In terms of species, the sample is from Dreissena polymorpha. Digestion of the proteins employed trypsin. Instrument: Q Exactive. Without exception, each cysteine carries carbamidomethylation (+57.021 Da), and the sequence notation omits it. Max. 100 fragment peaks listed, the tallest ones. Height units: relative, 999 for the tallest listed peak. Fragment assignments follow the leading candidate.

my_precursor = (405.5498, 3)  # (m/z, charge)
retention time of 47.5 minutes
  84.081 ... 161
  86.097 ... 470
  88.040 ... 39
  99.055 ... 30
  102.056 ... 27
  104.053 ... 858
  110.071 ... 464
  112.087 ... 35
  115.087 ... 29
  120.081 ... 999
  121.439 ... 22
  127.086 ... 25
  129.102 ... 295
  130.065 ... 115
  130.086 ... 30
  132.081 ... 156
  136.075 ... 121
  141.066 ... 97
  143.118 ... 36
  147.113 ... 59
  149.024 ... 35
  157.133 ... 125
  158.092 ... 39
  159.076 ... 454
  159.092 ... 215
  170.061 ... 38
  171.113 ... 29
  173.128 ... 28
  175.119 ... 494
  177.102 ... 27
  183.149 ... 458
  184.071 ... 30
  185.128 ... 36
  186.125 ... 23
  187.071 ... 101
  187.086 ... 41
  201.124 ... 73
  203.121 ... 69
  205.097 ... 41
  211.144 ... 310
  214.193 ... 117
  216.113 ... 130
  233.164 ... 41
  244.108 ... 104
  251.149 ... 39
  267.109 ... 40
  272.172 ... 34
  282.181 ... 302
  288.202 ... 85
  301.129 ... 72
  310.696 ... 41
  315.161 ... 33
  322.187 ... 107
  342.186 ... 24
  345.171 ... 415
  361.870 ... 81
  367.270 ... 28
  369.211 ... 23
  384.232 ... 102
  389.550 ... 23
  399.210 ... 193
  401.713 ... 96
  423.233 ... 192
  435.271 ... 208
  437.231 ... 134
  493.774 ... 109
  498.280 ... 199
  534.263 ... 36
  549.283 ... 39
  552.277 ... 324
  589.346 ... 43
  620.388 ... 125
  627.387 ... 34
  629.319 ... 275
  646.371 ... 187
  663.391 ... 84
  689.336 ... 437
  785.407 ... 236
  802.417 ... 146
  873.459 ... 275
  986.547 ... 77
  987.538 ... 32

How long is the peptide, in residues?
It has 10 residues.

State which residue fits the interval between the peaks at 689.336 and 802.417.
gap=113.081; residue=leucine or isoleucine (L/I); residue mass=113.084

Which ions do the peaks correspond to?
y1 (175.119), y2 (322.187), y3 (423.233), y4 (552.277), y5 (689.336), y5^2 (345.171), y6 (802.417), y6^2 (401.713), y7 (873.459), y7^2 (437.231), y8 (986.547), y8^2 (493.774), y9^3 (361.870), b3 (342.186), y1-NH3 (158.092), y4-H2O (534.263), internal-LA-CO (157.133), internal-PL-CO (183.149), internal-LA (185.128), internal-PL (211.144), internal-IH (251.149), internal-HE (267.109), internal-PLA (282.181), internal-LAIH (435.271), immonium L/I (86.097), immonium E (102.056), immonium M (104.053), immonium H (110.071), immonium R-NH3 (112.087), immonium F (120.081)

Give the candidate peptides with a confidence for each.
* MPLAIHETFR (confidence 0.99)
Apparently also in the isolation window: DAGWGVMVSHR, charge 3, m/z 405.53; its peaks: b2 (187.071), y3 (399.210), y4 (498.280), y5 (629.319), y7 (785.407)